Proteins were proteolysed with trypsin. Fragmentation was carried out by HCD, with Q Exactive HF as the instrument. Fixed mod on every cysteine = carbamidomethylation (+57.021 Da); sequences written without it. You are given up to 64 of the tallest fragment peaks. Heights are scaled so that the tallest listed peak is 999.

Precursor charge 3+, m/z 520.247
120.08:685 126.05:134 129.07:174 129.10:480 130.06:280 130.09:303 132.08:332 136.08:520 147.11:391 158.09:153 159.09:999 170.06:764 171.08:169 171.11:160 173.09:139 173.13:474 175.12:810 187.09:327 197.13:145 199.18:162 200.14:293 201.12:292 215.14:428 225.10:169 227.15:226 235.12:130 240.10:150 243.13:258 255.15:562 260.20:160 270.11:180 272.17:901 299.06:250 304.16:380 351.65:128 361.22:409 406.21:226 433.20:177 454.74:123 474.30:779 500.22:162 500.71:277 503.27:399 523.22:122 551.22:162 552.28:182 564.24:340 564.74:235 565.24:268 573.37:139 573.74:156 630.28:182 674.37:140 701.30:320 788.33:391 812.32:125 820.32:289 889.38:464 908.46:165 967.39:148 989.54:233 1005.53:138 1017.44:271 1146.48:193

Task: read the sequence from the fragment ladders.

The neutral mass is 1557.719 Da for the 3+ precursor at m/z 520.247.

We read the y series from the C-terminus, starting from water plus a proton (19.018):
y1 175.12: +156.10 = R
y2 304.16: +129.04 = E
y3 433.20: +129.04 = E
y4 564.24: +131.04 = M
y5 701.30: +137.06 = H
y6 788.33: +87.03 = S
y7 889.38: +101.05 = T
y8 1017.44: +128.06 = Q
y9 1146.48: +129.04 = E
Difference between MH+ and the last y ion: 412.25 = residues not identified by this step

Partial sequence: (412.25 Da)EQTSHMEER.

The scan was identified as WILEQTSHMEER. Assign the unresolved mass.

412.25 = WIL (calculated 412.247)
Whole peptide: calculated 1557.725 Da, measured 1557.719.

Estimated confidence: 99%
Fragment assignments:
ion	m/z
y1-NH3	158.09
Imm-W	159.09
y1	175.12
a2	272.17
y2	304.16
y3	433.20
y8-H2O^2+	500.22
y8-NH3^2+	500.71
y4	564.24
y9-H2O^2+	564.74
y9-H2O^2+ isotope	565.24
y9^2+	573.74
y10^2+	630.28
y5	701.30
y6	788.33
y7	889.38
y8	1017.44
y9	1146.48